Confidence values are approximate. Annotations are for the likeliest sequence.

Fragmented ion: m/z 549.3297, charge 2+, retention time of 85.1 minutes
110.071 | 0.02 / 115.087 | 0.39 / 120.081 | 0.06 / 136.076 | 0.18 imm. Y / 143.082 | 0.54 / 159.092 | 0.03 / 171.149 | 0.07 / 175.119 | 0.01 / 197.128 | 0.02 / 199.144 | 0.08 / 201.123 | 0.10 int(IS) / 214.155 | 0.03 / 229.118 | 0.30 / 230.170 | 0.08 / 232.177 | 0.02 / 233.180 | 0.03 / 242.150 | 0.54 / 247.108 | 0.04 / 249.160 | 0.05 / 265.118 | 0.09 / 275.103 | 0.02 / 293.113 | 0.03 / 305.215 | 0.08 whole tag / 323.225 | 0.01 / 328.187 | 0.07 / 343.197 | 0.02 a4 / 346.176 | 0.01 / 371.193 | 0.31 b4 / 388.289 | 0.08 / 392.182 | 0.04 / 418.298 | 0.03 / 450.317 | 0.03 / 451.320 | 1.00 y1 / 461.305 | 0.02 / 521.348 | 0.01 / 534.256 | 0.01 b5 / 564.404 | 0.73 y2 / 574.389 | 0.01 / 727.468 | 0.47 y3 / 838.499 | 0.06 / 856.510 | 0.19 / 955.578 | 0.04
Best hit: (ac)-GISAYLK(tmtpro)
Reliability: 90%
Modifications: acetylation on the N-terminus and a TMTpro tag on K7
Formula: C45[13C]7H85N9[15N]2O14
Theoretical neutral mass: 1096.6453 Da
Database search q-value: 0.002
Taxon: Rattus norvegicus

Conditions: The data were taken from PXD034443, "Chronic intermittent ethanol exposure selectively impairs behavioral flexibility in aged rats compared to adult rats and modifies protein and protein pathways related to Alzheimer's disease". The sample originates from Rattus norvegicus. Sample details: material: hippocampus; time: young adult (8 weeks old at start); tmt mix: ethanol gavage and water gavage rats; fraction: 22. Peptides were generated by digestion with trypsin. The mass spectrometer was Q Exactive HF.